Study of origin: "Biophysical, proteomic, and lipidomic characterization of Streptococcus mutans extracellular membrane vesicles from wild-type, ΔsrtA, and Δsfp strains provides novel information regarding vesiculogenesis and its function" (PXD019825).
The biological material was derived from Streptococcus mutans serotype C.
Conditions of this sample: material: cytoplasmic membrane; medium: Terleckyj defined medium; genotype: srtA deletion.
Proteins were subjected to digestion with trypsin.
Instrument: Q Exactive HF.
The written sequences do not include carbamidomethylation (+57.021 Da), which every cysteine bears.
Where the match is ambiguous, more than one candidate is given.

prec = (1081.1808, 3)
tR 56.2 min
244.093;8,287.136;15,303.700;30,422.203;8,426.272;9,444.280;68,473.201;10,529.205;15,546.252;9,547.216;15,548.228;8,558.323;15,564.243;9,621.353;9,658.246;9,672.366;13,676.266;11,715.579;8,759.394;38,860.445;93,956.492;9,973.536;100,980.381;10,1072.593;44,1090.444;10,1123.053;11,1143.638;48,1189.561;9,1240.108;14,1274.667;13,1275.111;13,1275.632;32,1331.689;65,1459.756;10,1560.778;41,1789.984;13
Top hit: YGTGANEATDQGSEATKTQGMAVITSNNPSLK [90%]
Modifications: none
Theoretical neutral mass: 3240.5205 Da
Error: +0.0 ppm
Explained intensity: 79%
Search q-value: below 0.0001
Source protein: Glucosyltransferase-S (gtfD, P49331)
Residues: 718-749
Protein's organism: Streptococcus mutans
Residues whose order the peaks leave open: Y1-N6, A8-D10, Q11-K17, P29-K32
Assigned peaks: 444.280 y4, 558.323 y5, 672.366 y6, 759.394 y7, 860.445 y8, 973.536 y9, 1072.593 y10, 1143.638 y11, 1274.667 y12, 1331.689 y13, 1459.756 y14, 1560.778 y15, 1275.111 y25²⁺, 564.243 b6, 980.381 b10, 426.272 y4-H2O, 956.492 y9-NH3, 1123.053 y22-NH3²⁺, 547.216 b6-NH3, 676.266 b7-NH3, 1090.444 b11-H2O, 244.093 NE internal, 287.136 TQG internal